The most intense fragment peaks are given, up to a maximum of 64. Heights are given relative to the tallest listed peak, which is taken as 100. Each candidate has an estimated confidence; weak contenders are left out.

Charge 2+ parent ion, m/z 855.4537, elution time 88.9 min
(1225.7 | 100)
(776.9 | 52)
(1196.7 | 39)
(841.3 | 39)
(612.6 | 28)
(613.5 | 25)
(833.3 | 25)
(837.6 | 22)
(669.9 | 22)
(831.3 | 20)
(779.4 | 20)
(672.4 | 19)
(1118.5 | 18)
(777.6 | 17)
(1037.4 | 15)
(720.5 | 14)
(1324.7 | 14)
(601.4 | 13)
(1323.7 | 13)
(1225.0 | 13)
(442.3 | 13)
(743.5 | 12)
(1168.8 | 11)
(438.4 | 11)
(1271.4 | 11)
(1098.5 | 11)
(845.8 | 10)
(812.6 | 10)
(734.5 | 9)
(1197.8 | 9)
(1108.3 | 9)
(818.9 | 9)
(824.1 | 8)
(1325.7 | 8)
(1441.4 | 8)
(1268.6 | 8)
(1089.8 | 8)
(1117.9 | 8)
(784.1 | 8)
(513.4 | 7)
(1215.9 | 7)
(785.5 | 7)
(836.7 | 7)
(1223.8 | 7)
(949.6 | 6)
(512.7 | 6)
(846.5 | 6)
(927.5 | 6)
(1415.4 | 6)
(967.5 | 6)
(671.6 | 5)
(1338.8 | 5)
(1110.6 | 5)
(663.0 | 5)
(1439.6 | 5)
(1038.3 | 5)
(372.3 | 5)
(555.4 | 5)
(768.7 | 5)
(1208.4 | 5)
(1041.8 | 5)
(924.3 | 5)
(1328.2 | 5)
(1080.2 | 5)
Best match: EIELPSGQLMGLFNR[+6.0201] (prob. 99%)
Molecular formula: C69[13C]6H122N20O23S
Calculated monoisotopic mass: 1708.8914 Da
Error: +0.9 ppm
Backbone bonds with an ion: 8 of 14
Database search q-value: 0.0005
Protein match: RNA cytidine acetyltransferase (Nat10, Q8K224)
Protein positions: 883-897
Protein's organism: Mus musculus
Measured neutral mass: 1708.893 Da
Residues the ladder does not order: E1-I2, P5-S6, G7-L9, F13-R15
Identified fragments: 372.3: b3; 442.3: y3; 555.4: y4; 612.6: y5; 669.9: y12(2+); 734.5: y13(2+); 743.5: y6; 836.7: b8-18; 837.6: b8-17; 846.5: prec-18(2+); 949.6: b9-18; 1041.8: y9; 1098.5: b10; 1110.6: y10-18; 1225.7: y11; 1268.6: b12; 1338.8: y12

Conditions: Sample from Mus musculus. Protease for the digest: trypsin. Source instrument: LTQ Orbitrap. Expect fragment mass errors of up to 0.5 m/z.